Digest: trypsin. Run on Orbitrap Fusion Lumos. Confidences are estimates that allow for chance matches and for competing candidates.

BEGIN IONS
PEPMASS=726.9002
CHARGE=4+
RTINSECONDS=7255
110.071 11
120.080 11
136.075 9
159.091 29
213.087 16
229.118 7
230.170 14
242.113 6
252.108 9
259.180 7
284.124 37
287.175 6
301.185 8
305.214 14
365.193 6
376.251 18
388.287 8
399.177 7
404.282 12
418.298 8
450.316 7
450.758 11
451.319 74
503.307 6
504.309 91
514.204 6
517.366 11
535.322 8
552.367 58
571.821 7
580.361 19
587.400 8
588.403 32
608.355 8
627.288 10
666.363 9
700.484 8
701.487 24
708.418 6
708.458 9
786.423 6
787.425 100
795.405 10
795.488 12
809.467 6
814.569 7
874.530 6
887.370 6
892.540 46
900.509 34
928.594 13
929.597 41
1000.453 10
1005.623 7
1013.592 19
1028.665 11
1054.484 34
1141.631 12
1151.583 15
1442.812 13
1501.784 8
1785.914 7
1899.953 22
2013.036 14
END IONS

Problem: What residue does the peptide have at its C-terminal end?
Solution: K = lysine.

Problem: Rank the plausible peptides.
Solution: (+304.21)-AQPADLLEMLDFHNLPSGVTK(+304.21) (0.99)

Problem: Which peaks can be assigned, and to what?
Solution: y1 451.319; y2 552.367; y4 708.458; y5 795.488; y6 892.540; y7 1005.623; b1 376.251; b2 504.309; b5 787.425; b6 900.509; b7 1013.592; b11 1501.784; b13 1785.914; b14 1899.953; b15 2013.036; y6-H2O 874.530; internal DL 229.118; internal PSG 242.113; internal HN 252.108; internal PAD 284.124; internal HNL 365.193; internal FHN 399.177; internal DFHN 514.204; Imm-H 110.071; Imm-F 120.080; cleaved tag 305.214

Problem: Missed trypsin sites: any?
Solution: None.

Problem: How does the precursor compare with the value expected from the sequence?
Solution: Computed m/z 726.9001, giving +0.2 ppm error.